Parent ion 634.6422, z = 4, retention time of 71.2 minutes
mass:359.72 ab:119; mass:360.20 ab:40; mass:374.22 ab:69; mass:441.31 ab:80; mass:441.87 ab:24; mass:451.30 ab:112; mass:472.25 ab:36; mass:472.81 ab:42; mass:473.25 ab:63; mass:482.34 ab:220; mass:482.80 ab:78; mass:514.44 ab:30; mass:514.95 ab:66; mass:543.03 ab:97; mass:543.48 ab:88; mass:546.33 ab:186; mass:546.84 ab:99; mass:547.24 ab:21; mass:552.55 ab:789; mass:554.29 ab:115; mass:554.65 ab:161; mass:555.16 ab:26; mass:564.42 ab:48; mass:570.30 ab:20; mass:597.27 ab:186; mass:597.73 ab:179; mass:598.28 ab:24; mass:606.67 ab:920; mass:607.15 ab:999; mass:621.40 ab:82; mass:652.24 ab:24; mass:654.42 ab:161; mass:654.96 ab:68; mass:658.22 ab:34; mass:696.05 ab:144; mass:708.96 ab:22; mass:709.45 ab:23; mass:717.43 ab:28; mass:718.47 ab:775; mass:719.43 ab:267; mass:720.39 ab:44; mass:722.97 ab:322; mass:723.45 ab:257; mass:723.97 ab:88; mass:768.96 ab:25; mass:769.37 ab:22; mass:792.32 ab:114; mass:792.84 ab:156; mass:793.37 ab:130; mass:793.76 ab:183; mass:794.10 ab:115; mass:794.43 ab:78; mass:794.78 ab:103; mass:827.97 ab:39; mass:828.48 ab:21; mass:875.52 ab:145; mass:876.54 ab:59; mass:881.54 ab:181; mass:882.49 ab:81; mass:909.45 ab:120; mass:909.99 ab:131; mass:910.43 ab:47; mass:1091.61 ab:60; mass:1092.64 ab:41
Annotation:
| m/z | ion |
|---|---|
| 451.30 | y1 +K[+304.2071] |
| 564.42 | y2 +L |
| 621.40 | y3 +G |
| 718.47 | y4 +P |
| 359.72 | y4^2 |
| 881.54 | y5 +Y |
| 441.31 | y5^2 |
| 1091.61 | y7 +PL |
| 554.65 | y9^3 +K[+304.2071]H |
| 875.52 | b6 |
| 722.97 | b8^2 +K[+304.2071]H |
| 827.97 | b10^2 +PL |
| 552.55 | b10^3 |
| 909.99 | b11^2 +Y |
| 607.15 | b11^3 |
| 696.05 | b14^3 +PGL |
| 546.33 | y7^2 or y2-18 |
| 654.42 | b7^2 or y12^3 |
| 719.43 | y4 M+1 |
| 876.54 | b6 M+1 |
| 882.49 | y5 M+1 |
| 1092.64 | y7 M+1 |
Peptide: [+304.2071]-VTALADK[+304.2071]HPLYPGLK[+304.2071] [0.99]
Modifications: a TMTpro tag on the N-terminus, a TMTpro tag on K7 and a TMTpro tag on K15
Calculated monoisotopic mass: 2534.5406 Da
Share of listed intensity explained: 55%
Protein match: Serine hydroxymethyltransferase (glyA, A0A291QG22)
Location: 406-420
Neutral mass: 2534.540 Da
Stretches of unproven order: V1-D6, K7-H8, P9-L10

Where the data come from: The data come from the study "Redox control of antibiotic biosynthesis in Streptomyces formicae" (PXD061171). Origin (species): Streptomyces formicae. Sample details: material: whole-cell biomass; medium: SFM agar; time: 5 days growth. Proteolytic enzyme: trypsin. Precursors were fragmented using CID; instrument: Orbitrap Eclipse. The fragment scans are low resolution (about ±0.5 m/z).